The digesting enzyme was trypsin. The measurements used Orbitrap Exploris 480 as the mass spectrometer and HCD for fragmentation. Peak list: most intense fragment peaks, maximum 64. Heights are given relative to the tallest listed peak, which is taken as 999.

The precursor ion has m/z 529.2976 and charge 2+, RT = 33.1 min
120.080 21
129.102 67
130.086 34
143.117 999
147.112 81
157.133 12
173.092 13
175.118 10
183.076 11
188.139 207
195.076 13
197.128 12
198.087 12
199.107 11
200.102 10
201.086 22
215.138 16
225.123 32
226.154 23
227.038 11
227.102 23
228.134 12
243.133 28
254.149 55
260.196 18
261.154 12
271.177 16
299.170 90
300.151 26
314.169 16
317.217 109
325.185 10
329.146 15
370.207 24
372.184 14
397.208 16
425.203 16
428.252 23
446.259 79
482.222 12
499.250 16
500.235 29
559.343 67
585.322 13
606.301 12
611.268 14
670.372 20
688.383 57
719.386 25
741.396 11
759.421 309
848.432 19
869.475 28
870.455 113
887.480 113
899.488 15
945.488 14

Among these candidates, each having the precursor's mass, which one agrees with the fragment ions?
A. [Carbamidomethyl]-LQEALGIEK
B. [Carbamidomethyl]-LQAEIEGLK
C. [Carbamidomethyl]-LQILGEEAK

Best fit: B
Totals of matched b and y ions: 7 for A, 11 for B and 4 for C.

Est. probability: 0.90
Peak identities:
143.117 a1
759.421 y7
870.455 y8-17
887.480 y8
317.217 y3
299.170 b2
147.112 y1
446.259 y4
129.102 y1-18
559.343 y5
688.383 y6
130.086 y1-17
225.123 int EI-18
243.133 int EI
869.475 y8-18
370.207 b3
428.252 y4-18
201.086 int AE
670.372 y6-18
260.196 y2
314.169 int AEI
499.250 b4
215.138 int EI-28
271.177 a2
329.146 int QAE
173.092 int AE-28
482.222 b4-17
183.076 int AE-18
200.102 int QA